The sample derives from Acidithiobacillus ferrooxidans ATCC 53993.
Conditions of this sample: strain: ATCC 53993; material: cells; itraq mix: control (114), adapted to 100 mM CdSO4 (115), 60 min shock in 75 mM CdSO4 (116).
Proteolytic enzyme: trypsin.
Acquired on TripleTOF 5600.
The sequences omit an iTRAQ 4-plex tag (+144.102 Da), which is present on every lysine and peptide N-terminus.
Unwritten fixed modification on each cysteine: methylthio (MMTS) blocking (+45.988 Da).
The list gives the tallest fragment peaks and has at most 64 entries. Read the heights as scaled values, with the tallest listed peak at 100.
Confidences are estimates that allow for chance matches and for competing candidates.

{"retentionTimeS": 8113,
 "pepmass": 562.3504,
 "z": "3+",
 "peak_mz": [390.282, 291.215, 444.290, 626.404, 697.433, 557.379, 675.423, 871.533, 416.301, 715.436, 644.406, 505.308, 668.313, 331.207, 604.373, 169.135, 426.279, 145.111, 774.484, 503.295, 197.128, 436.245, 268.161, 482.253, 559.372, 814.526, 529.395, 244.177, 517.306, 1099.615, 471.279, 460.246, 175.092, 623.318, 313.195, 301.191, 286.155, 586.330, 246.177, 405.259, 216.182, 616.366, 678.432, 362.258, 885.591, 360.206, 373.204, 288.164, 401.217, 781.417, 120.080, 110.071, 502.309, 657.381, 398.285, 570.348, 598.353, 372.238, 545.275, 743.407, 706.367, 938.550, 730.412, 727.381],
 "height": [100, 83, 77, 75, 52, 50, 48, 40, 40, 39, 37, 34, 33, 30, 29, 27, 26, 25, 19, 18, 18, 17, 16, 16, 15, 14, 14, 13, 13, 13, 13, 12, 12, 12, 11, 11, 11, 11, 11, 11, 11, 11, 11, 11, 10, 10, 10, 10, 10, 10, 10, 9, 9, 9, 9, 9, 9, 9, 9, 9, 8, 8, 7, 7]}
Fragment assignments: 291.215 y1 +K; 390.282 y2 +V; 505.308 y3 +D; 604.373 y4 +V; 675.423 y5 +A; 774.484 y6 +V; 871.533 y7 +P; 244.177 b1 +V; 331.207 b2 +S; 444.290 b3 +L; 557.379 b4 +L; 644.406 b5 +S; 715.436 b6 +A; 814.526 b7 +V; 313.195 b2-H2O; 426.279 b3-H2O; 626.404 b5-H2O; 697.433 b6-H2O; 216.182 a1; 416.301 a3; 197.128 int VP
Candidates, best first:
* VSLLSAVPVAVDVK | confident, 99%
PTMs: only the fixed ones; Theoretical neutral mass: 1684.0378 Da; Share of listed intensity explained: 62%; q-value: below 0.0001; Source protein: ATP synthase subunit delta (atpH, B5ER45); Protein positions: 59-72; Measured neutral mass: 1684.029 Da